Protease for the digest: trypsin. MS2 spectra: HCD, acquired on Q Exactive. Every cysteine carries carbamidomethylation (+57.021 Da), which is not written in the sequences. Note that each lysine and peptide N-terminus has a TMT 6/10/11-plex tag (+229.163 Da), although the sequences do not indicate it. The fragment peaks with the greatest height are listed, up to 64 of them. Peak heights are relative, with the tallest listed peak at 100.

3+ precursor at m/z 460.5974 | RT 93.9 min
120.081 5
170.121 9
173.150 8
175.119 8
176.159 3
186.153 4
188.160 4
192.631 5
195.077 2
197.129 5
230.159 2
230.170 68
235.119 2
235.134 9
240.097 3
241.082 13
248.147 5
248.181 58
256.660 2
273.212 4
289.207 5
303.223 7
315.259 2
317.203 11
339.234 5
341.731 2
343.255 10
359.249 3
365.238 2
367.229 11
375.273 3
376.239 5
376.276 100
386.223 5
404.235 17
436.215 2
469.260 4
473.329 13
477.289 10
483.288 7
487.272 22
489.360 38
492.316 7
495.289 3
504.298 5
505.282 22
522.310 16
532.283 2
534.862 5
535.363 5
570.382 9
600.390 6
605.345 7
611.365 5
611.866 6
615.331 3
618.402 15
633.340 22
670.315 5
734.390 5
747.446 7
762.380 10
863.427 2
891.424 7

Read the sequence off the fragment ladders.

The neutral mass is 1378.770 Da for the 3+ precursor at m/z 460.5974.

y ladder, starting at 19.018 for water plus a proton, read from the C-terminus:
y1 376.276: +357.258 = K(+229.16)
y2 489.360: +113.084 = L/I
y3 618.402: +129.042 = E
y4 747.446: +129.044 = E
Delta (MH+ - last y): 632.33 = residues left unassigned

b ladder (N-terminus first), start = proton (1.007):
b1 317.203: +316.196 = S with the terminal +229.16
b2 404.235: +87.032 = S
b3 505.282: +101.047 = T
b4 633.340: +128.058 = Q
b5 762.380: +129.040 = E
b6 891.424: +129.044 = E
Last b -> MH+ - H2O (whole peptide): 470.34 = perhaps K(+229.16) + L/I (order unknown)

The peptide matched here is SSTQEEIK; its mass is calculated as 1378.771 Da. The ladders do not distinguish L from I.

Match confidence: 99%
Peak labels:
  376.276 y1
  489.360 y2
  618.402 y3
  747.446 y4
  317.203 b1
  404.235 b2
  505.282 b3
  633.340 b4
  762.380 b5
  891.424 b6
  359.249 y1-NH3
  600.390 y3-H2O
  386.223 b2-H2O
  487.272 b3-H2O
  615.331 b4-H2O
  289.207 a1
  376.239 a2
  477.289 a3
  605.345 a4
  734.390 a5
  863.427 a6
  230.170 whole tag